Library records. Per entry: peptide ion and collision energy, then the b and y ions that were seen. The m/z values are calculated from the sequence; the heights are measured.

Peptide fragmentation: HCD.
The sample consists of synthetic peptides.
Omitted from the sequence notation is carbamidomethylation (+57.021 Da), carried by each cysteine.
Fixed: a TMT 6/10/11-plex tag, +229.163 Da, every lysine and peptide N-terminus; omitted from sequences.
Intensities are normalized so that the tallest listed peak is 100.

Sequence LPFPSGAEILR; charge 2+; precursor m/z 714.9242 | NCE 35
175.1190;17 (y1)
288.2030;2 (y2)
343.2543;100 (b1)
401.2871;8 (y3)
421.7402;6 (y8 2+)
440.3070;3 (b2)
495.2744;1 (y9 2+)
587.3754;8 (b3)
745.4203;2 (y7)
842.4730;10 (y8)
899.5188;1 (b7)
989.5414;2 (y9)
1028.5614;5 (b8)
1086.5942;47 (y10)
1141.6455;2 (b9)
1254.7295;1 (b10)

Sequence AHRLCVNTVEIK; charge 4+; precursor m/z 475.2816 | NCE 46
198.7940;1 (b3 3+)
219.6367;2 (b2 2+)
289.8322;4 (b5 3+)
297.6873;19 (b3 2+)
301.2073;9 (b1)
354.2293;8 (b4 2+)
360.8693;2 (b7 3+)
376.2757;100 (y1)
434.2447;37 (b5 2+)
438.2662;10 (b2)
466.7843;11 (y6 2+)
483.7789;13 (b6 2+)
489.3598;44 (y2)
533.3064;3 (y11 3+)
540.8004;60 (b7 2+)
591.3242;7 (b8 2+)
594.3674;2 (b3)
618.4024;42 (y3)
717.4708;1 (y4)
867.4821;2 (b5)
966.5505;2 (b6)
1080.5934;4 (b7)

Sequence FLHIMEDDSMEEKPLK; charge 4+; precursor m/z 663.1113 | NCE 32
293.7099;4 (y3 2+)
314.1944;93 (b3 2+)
370.7365;55 (b4 2+)
376.2757;18 (y1)
377.2386;3 (b1)
436.2567;15 (b5 2+)
472.3389;18 (y4 2+)
489.3598;4 (y2)
490.3227;37 (b2)
500.7780;23 (b6 2+)
536.8602;20 (y5 2+)
558.2915;18 (b7 2+)
586.4125;38 (y3)
601.3815;32 (y6 2+)
615.8049;21 (b8 2+)
627.3816;100 (b3)
659.3210;23 (b9 2+)
666.9017;24 (y7 2+)
688.6776;11 (b13 3+)
710.4177;49 (y8 2+)
740.4656;13 (b4)
767.9312;32 (y9 2+)
789.3625;4 (b11 2+)
825.4446;51 (y10 2+)
853.8838;3 (b12 2+)
871.5062;3 (b5)
889.9659;72 (y11 2+)
955.4862;92 (y12 2+)
1012.0283;11 (y13 2+)
1032.5127;4 (b13 2+)

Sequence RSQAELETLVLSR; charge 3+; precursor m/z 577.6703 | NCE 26
401.2245;50 (b5 2+)
522.2878;100 (b7 2+)
572.8116;50 (b8 2+)
629.3536;50 (b9 2+)
678.8879;100 (b10 2+)
688.4352;50 (y6)

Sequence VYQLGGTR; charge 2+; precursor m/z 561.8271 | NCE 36
175.1190;55 (y1)
329.2386;61 (b1)
333.1881;3 (y3)
390.2096;16 (y4)
492.3019;36 (b2)
503.2936;15 (y5)
620.3605;80 (b3)
631.3522;18 (y6)
733.4446;35 (b4)
790.4661;29 (b5)
794.4155;100 (y7)
847.4875;34 (b6)
948.5352;23 (b7)

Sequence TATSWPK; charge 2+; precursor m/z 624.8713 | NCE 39
331.2179;17 (b1)
376.2757;29 (y1)
402.2550;15 (b2)
459.7660;2 (y6 2+)
473.3285;100 (y2)
503.3027;15 (b3)
590.3347;34 (b4)
659.4078;9 (y3)
746.4398;7 (y4)
776.4140;20 (b5)
847.4875;7 (y5)
918.5247;8 (y6)

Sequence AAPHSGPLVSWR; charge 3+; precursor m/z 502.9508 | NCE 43
175.1190;12 (y1)
301.2073;16 (b1)
303.6817;10 (b4 2+)
347.1977;5 (b5 2+)
361.1983;3 (y2)
372.2444;100 (b2)
375.7084;5 (b6 2+)
424.2348;4 (b7 2+)
448.2303;6 (y3)
469.2972;19 (b3)
547.2987;8 (y4)
606.3561;2 (b4)
660.3828;5 (y5)
757.4355;6 (y6)
814.4570;7 (y7)
901.4890;8 (y8)

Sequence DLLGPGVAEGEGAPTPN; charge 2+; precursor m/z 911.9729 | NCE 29
133.0608;3 (y1)
230.1135;100 (y2)
331.1612;3 (y3)
345.1971;8 (b1)
428.2140;23 (y4)
458.2812;6 (b2)
499.2511;2 (y5)
571.3653;16 (b3)
628.3867;10 (b4)
782.4610;5 (b6)
881.5294;18 (b7)
952.5665;10 (b8)
1081.6091;11 (b9)
1138.6306;3 (b10)
1267.6731;8 (b11)
1324.6946;9 (b12)
1395.7317;29 (b13)
1593.8322;8 (b15)

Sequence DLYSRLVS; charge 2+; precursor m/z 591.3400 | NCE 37
205.1183;7 (y2)
345.1971;50 (b1)
419.2451;5 (y7 2+)
432.7425;100 (b5 2+)
458.2812;29 (b2)
474.3035;3 (y4)
489.2845;38 (b6 2+)
538.8187;50 (b7 2+)
561.3355;7 (y5)
621.3445;48 (b3)
708.3766;15 (b4)
724.3988;15 (y6)
837.4828;49 (y7)

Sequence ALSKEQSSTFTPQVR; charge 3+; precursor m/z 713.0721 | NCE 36
175.1190;100 (y1)
274.1874;10 (y2)
301.2073;69 (b1)
402.2459;6 (y3)
414.2914;41 (b2)
429.7943;21 (b4 2+)
494.3156;53 (b5 2+)
499.2987;61 (y4)
501.3234;18 (b3)
558.3448;53 (b6 2+)
600.3464;22 (y5)
601.8609;34 (b7 2+)
645.3769;44 (b8 2+)
695.9008;62 (b9 2+)
747.4148;33 (y6)
769.4349;57 (b10 2+)
818.9464;13 (y12 2+)
819.9588;85 (b11 2+)
848.4625;24 (y7)
862.4625;35 (y13 2+)
868.4852;5 (b12 2+)
919.0045;50 (y14 2+)
932.5145;20 (b13 2+)
935.4945;37 (y8)
982.0486;44 (b14 2+)
987.6239;3 (b5)
1022.5266;49 (y9)
1150.5851;38 (y10)
1279.6277;26 (y11)
1390.7942;4 (b9)
1638.9103;4 (b11)

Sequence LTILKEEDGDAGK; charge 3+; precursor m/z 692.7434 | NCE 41
343.2543;57 (b1)
376.2757;34 (y1)
433.2972;29 (y2)
444.3019;66 (b2)
504.3343;100 (y3)
514.3676;14 (b5 2+)
557.3860;46 (b3)
578.8889;16 (b6 2+)
619.3613;10 (y4)
643.4102;16 (b7 2+)
670.4701;36 (b4)
676.3827;83 (y5)
700.9237;45 (b8 2+)
703.8800;11 (y9 2+)
729.4344;6 (b9 2+)
760.4221;16 (y10 2+)
786.9479;41 (b10 2+)
791.4097;26 (y6)
816.9641;11 (y11 2+)
822.4664;4 (b11 2+)
850.9772;4 (b12 2+)
867.4879;25 (y12 2+)
920.4523;22 (y7)
1027.7280;3 (b5)
1049.4949;28 (y8)
1156.7705;3 (b6)
1406.7527;6 (y9)
1572.8885;3 (b10)

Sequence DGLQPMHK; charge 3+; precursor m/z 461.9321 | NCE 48
257.1710;15 (y2 2+)
322.6912;1 (y3 2+)
345.1971;36 (b1)
376.2757;60 (y1)
402.2186;100 (b2)
513.3347;27 (y2)
515.3027;59 (b3)
643.3613;24 (b4)
644.3751;12 (y3)
741.4279;3 (y4)

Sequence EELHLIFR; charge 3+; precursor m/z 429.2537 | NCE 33
175.1190;26 (y1)
322.1874;19 (y2)
343.2108;31 (y5 2+)
359.2128;13 (b1)
369.7028;52 (b4 2+)
399.7529;8 (y6 2+)
426.2448;10 (b5 2+)
435.2714;72 (y3)
464.2742;1 (y7 2+)
482.7869;2 (b6 2+)
488.2554;89 (b2)
548.3555;99 (y4)
601.3395;100 (b3)
685.4144;13 (y5)
738.3984;9 (b4)